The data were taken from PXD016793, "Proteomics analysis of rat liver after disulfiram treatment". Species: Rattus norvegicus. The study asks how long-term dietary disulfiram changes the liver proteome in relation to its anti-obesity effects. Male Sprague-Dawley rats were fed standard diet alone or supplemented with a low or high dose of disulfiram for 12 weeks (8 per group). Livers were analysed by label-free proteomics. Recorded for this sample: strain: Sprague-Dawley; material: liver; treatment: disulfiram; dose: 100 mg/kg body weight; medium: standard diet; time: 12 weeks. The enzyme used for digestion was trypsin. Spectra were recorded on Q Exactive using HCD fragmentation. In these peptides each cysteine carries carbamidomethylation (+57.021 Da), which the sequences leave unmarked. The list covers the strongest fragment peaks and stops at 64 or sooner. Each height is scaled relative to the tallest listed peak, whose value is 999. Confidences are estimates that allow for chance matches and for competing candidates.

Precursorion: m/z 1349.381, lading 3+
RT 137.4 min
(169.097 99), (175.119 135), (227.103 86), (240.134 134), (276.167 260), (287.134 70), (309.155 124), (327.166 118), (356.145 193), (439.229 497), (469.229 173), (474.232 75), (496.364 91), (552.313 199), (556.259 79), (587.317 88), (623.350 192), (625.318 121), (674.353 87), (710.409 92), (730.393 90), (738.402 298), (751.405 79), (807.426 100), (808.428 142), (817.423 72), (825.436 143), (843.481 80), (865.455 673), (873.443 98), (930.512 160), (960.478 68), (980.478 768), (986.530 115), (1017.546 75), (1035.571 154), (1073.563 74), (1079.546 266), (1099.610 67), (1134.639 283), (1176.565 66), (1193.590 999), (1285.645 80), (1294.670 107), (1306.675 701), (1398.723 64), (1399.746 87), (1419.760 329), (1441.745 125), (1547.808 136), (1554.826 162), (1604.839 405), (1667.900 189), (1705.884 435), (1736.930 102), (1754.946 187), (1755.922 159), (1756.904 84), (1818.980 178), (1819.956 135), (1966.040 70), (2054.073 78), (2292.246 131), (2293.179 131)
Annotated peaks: 175.119 -> y1; 276.167 -> y2; 439.229 -> y3; 552.313 -> y4; 623.350 -> y5; 751.405 -> y6; 808.428 -> y7; 865.455 -> y8; 980.478 -> y9; 1079.546 -> y10; 1193.590 -> y11; 1306.675 -> y12; 1419.760 -> y13; 1547.808 -> y14; 1604.839 -> y15; 1705.884 -> y16; 1818.980 -> y17; 1966.040 -> y18; 625.318 -> b6; 738.402 -> b7; 825.436 -> b8; 1035.571 -> b10; 1134.639 -> b11; 1294.670 -> b12; 1441.745 -> b13; 1554.826 -> b14; 1667.900 -> b15; 1754.946 -> b16; 1176.565 -> y11-NH3; 807.426 -> b8-H2O; 1736.930 -> b16-H2O; 710.409 -> a7; 169.097 -> int(PA); 227.103 -> int(PE); 240.134 -> int(PAA); 287.134 -> int(TGQ); 327.166 -> int(SPAA); 356.145 -> int(PEE); 469.229 -> int(LPEE); 474.232 -> int(PAASF); 556.259 -> int(PEEIS); 587.317 -> int(PAASFI); 730.393 -> int(PLVCFL)
Interpretation: VGLPEEISPLVCFLLSPAASFITGQLINVDGGQALYTR, near certain
Modified residues: only the fixed ones
Bonds covered: 28 of 37
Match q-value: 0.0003
Order not shown by the fragments: V1-E6, P9-L10, P17-S20